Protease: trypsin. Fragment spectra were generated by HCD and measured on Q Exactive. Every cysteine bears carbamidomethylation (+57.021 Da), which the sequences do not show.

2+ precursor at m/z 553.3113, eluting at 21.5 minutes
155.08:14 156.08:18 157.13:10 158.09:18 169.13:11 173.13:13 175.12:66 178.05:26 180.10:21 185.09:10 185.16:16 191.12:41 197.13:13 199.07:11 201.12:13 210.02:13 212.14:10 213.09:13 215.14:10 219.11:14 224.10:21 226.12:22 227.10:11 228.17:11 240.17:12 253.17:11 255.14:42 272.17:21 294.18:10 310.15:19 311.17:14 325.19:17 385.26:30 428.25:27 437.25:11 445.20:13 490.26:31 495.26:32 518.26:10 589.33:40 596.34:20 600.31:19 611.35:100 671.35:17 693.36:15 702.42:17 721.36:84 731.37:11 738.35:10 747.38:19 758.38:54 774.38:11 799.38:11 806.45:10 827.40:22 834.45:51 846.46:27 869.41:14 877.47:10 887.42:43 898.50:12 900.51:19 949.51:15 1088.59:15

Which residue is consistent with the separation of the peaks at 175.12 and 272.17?
Difference 97.05, in line with proline (P) (residue mass 97.05).

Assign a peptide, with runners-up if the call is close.
[-17.0265]-QNLRPEIPR
Confidence in the match: 98%

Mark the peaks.
611.35 -> y5; 721.36 -> b6; 175.12 -> y1; 834.45 -> b7; 255.14 -> y2-NH3; 495.26 -> b4; 385.26 -> y3; 272.17 -> y2; 158.09 -> y1-NH3; 693.36 -> a6; 311.17 -> a3; 806.45 -> a7

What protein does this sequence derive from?
non-specific serine/threonine protein kinase (LOC104232981, A0A1U7XC99, Nicotiana sylvestris), residues 315 to 323; it is shared, with other genes numbering 7.

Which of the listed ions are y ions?
y1, y2, y3 and y5.

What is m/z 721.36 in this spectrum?
What appears at m/z 721.36 is b6, namely the first 6 residues (QNLRPE), charge 1+.

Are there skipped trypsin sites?
It has none.